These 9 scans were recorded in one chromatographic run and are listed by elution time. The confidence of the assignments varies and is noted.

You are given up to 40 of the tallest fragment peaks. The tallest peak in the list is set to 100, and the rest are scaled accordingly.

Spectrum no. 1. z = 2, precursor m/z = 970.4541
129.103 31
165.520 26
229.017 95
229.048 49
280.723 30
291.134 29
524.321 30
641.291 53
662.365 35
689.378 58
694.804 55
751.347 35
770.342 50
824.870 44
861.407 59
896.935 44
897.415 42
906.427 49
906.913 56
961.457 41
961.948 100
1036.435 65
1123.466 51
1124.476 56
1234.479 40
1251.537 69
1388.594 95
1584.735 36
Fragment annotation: 641.291 y5 | 770.342 y6 +E | 1036.435 y8 +HE | 1123.466 y9 +S | 1251.537 y10 +Q | 1388.594 y11 +H | 694.804 y11^2+ | 751.347 y12^2+ +L | 824.870 y13^2+ +F | 689.378 b5 | 1584.735 b12 | 861.407 b13^2+ +H | 896.935 b14^2+ +A | 897.415 y14-H2O^2+ | 961.457 parent-H2O^2+ | 961.948 parent-NH3^2+ | 1124.476 y9 isotope
Top candidate: KYFLHQSHEEREHAE
Confidence in the match: firm, 99%
Elemental formula: C85H122N26O27 | Theoretical neutral mass: 1938.8973 Da | Mass error: -1.9 ppm | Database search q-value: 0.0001 | Order not shown by the fragments: K1-Y2, H8-E9, R11-E12

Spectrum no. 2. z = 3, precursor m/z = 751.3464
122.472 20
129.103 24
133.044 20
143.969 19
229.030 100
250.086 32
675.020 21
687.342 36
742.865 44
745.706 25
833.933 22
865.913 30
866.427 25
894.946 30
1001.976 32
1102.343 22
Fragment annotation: 250.086 y2 +C(cam)A | 865.913 b14^2+ | 1001.976 b17^2+ +GSQ | 133.044 C(cam) immonium
Top candidate: KRSPEEKQEM(ox)LQTEGSQC(cam)A
Confidence in the match: tentative, 60%
Competing matches: none of these - tentative, 40%

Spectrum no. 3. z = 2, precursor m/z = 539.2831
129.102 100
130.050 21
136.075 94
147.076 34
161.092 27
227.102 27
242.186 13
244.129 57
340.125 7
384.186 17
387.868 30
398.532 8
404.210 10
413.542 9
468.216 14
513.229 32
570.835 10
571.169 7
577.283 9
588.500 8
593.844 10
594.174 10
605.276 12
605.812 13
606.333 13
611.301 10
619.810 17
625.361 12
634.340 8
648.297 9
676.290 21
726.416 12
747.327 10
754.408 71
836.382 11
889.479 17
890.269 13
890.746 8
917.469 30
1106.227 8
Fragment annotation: 161.092 y2 +AA | 836.382 y8 | 242.186 b2 +KI | 625.361 b6 | 754.408 b7 +E | 917.469 b8 +Y | 726.416 a7 | 889.479 a8 | 384.186 int PTGQ | 513.229 int PTGQE | 676.290 int PTGQEY | 136.075 Y immonium
Top candidate: KIPTGQEYAA
Confidence in the match: good, 90%
Elemental formula: C48H76N12O16 | Theoretical neutral mass: 1076.5502 Da | Mass error: +1.3 ppm | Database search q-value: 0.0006 | Order not shown by the fragments: K1-I2, P3-Q6

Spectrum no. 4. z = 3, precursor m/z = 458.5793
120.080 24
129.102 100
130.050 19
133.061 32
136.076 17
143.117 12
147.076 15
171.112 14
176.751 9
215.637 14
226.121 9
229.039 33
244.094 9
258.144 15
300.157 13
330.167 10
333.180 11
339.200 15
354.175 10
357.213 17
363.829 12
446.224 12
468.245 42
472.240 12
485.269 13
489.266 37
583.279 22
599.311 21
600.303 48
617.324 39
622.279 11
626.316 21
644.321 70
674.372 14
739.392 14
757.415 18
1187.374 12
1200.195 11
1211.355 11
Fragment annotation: 133.061 y1 +N | 489.266 y4 +DKL | 617.324 y5 +Q | 258.144 b2 +KE | 644.321 b6 | 757.415 b7 +L | 357.213 y3-NH3 | 472.240 y4-NH3 | 599.311 y5-H2O | 600.303 y5-NH3 | 300.157 y5-H2O^2+ | 626.316 b6-H2O | 739.392 b7-H2O | 143.117 int GL-CO | 171.112 int GL | 244.094 int QD | 330.167 int ETV | 485.269 int LQDK
Top candidate: KETVEGLQDKLN
Confidence in the match: good, 90%
Elemental formula: C58H100N16O22 | Theoretical neutral mass: 1372.7198 Da | Mass error: -2.7 ppm | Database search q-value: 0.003 | Order not shown by the fragments: K1-E2, T3-G6, D9-L11

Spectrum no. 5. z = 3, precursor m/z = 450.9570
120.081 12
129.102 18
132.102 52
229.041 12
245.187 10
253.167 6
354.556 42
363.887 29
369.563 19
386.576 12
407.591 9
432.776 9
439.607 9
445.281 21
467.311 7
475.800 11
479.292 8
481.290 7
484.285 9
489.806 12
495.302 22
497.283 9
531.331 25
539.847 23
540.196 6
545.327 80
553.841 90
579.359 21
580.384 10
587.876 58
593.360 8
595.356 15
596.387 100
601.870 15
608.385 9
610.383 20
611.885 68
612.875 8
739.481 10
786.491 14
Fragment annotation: 132.102 y1 +L | 245.187 y2 +L | 739.481 y6 | 611.885 y10^2+ | 553.841 b9^2+ | 610.383 b10^2+ +L | 595.356 b5-NH3 | 432.776 b7-NH3^2+ | 545.327 b9-NH3^2+ | 601.870 b10-NH3^2+ | 445.281 parent-NH3^3+ | 484.285 int LRVD | 495.302 int IRPQ
Top candidate: KLRVDIRPQLL
Confidence in the match: firm, 99%
Elemental formula: C61H111N19O15 | Theoretical neutral mass: 1349.8507 Da | Mass error: -1.1 ppm | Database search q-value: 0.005 | Order not shown by the fragments: L2-D5, I6-Q9

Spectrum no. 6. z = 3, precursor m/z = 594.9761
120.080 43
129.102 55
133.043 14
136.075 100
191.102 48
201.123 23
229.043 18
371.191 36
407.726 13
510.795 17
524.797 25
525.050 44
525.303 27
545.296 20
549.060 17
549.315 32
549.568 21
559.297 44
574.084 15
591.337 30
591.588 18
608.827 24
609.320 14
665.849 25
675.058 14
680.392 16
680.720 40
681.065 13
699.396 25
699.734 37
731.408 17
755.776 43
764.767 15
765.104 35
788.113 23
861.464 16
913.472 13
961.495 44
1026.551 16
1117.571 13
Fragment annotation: 191.102 y2 +TA | 913.472 b9 | 1117.571 b11 +GF | 559.297 b11^2+ | 608.827 b12^2+ +V | 665.849 b13^2+ +N | 120.080 F immonium | 136.075 Y immonium
Top candidate: KVAGHSLGYGFVNYVTA
Confidence in the match: good, 90%
Elemental formula: C83H123N21O23 | Theoretical neutral mass: 1781.9101 Da | Mass error: -2.0 ppm | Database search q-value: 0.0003 | Order not shown by the fragments: K1-Y9, G10-F11, Y14-V15, T16-A17

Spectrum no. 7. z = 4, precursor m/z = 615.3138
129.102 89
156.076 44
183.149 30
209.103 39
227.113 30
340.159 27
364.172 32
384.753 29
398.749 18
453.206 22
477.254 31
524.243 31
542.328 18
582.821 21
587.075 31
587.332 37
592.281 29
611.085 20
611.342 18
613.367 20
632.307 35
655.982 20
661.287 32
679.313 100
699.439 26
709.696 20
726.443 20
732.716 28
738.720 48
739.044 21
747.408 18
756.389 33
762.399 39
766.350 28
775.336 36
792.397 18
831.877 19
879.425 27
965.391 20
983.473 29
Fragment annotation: 965.391 y8 | 661.287 y11^2+ +DQL | 775.336 y13^2+ +DI | 831.877 y14^2+ +I | 699.439 b6 | 398.749 b7^2+ +P
Top candidate: KIKESLPIDIDQLSGRDFC(cam)HS
Confidence in the match: good, 90%
Elemental formula: C106H172N30O35S | Theoretical neutral mass: 2457.2322 Da | Mass error: -2.5 ppm | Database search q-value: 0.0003 | Order not shown by the fragments: K1-L6, D9-I10, D11-L13, S14-S21

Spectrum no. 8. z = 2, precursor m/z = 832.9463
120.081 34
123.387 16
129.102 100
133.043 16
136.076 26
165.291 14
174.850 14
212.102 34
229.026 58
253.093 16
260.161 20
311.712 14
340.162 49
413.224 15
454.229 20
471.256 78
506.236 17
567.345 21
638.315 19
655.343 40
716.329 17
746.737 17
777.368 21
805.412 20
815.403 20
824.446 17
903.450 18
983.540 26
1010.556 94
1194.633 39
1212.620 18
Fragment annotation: 260.161 y2 +QL | 471.256 y4 +PN | 655.343 y6 +PS | 567.345 b5 | 1010.556 b10 | 1194.633 b12 +PS | 454.229 y4-NH3 | 638.315 y6-NH3 | 824.446 parent-NH3^2+ | 340.162 int PNQ
Top candidate: KPVEISADGLPSPNQL
Confidence in the match: good, 90%
Elemental formula: C73H121N19O25 | Theoretical neutral mass: 1663.8781 Da | Mass error: -0.0 ppm | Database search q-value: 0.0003 | Order not shown by the fragments: K1-I5, S6-L10, P11-S12, P13-N14, Q15-L16

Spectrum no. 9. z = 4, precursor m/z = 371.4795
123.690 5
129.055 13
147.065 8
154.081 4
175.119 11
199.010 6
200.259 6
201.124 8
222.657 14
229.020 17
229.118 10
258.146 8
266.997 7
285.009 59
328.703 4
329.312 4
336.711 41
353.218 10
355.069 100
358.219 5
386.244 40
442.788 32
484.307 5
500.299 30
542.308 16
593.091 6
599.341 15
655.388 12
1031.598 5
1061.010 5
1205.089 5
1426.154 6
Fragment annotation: 175.119 y1 +R | 222.657 y3^2+ +RI | 336.711 y5^2+ +LD | 386.244 y6^2+ +V | 442.788 y7^2+ +L | 500.299 y8^2+ +D | 258.146 b2 +KE | 484.307 b4 +II | 599.341 b5 +D | 542.308 y4-NH3 | 655.388 y5-NH3 | 353.218 b3-H2O | 201.124 int ID-CO | 229.118 int ID
Top candidate: KEIIDLVLDRIR
Confidence in the match: firm, 99%
Elemental formula: C66H119N19O19 | Theoretical neutral mass: 1481.8930 Da | Mass error: -2.7 ppm | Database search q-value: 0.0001 | Order not shown by the fragments: K1-E2, L8-D9, R10-I11

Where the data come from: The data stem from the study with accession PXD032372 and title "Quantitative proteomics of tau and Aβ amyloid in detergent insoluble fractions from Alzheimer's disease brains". The material is from Homo sapiens. Sample details: material: frontal cortex; clinical group: Alzheimer's disease. The peptides result from digestion with Lys-N. Data were collected with HCD fragmentation on Orbitrap Eclipse.